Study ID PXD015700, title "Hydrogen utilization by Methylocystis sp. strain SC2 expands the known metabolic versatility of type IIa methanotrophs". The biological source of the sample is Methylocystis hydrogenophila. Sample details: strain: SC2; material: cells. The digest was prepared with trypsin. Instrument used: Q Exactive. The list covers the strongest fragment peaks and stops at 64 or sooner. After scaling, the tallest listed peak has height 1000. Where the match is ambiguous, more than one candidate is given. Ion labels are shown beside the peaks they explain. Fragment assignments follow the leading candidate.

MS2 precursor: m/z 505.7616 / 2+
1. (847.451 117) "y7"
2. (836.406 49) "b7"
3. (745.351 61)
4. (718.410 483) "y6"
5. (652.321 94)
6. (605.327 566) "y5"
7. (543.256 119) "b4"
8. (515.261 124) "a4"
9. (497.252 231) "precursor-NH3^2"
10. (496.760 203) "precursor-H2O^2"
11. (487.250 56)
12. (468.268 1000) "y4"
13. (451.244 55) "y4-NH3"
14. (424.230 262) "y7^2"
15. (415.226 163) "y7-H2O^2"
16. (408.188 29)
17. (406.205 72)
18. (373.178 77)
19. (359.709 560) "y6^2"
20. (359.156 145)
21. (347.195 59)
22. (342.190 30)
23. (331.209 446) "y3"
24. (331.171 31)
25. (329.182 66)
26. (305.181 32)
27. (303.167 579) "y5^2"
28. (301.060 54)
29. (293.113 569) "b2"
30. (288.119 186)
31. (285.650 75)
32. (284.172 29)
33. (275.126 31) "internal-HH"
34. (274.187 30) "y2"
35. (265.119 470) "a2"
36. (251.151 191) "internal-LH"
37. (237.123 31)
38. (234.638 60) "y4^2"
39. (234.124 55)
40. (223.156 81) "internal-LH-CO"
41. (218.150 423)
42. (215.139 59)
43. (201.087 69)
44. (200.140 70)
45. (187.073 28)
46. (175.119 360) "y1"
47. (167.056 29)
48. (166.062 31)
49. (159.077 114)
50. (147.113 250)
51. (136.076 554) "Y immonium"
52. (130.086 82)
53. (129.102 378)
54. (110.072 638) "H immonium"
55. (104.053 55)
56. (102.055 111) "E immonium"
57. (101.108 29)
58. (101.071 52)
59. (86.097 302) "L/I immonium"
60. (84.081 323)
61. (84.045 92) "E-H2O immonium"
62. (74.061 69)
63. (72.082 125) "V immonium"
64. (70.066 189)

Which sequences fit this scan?
#1 YELHHGVR | very high, 99%